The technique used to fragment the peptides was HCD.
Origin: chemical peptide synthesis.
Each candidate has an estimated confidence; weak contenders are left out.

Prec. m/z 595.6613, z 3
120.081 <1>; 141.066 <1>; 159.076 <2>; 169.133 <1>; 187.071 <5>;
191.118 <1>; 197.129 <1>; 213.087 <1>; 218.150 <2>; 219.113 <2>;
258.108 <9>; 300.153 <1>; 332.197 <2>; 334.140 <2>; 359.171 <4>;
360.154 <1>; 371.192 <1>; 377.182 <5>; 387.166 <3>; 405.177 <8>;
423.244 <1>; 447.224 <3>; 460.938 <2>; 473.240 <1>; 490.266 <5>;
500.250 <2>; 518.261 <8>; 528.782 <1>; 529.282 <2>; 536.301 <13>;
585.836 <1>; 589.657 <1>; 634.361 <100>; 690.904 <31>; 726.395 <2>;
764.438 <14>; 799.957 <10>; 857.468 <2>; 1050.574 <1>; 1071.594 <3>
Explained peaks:
218.150,y2 +AK
1071.594,y9
536.301,y9++
585.836,y10++ +V
634.361,y11++ +P
690.904,y12++ +L
764.438,y13++ +F
799.957,y14++ +A
857.468,y15++ +D
187.071,b2 +AD
258.108,b3 +A
405.177,b4 +F
518.261,b5 +L
387.166,b4-H2O
500.250,b5-H2O
159.076,a2
377.182,a4
490.266,a5
589.657,p-H2O+++
169.133,int PV-CO
191.118,int AF-CO
197.129,int PV
219.113,int AF
332.197,int AFL
334.140,int DAF
447.224,int DAFL
120.081,immonium F
Best candidate: ADAFLPVPLWRTAEAK (high, 99%)
Modified residues: none | Monoisotopic mass: 1783.9621 Da | Precursor mass error: -0.0 ppm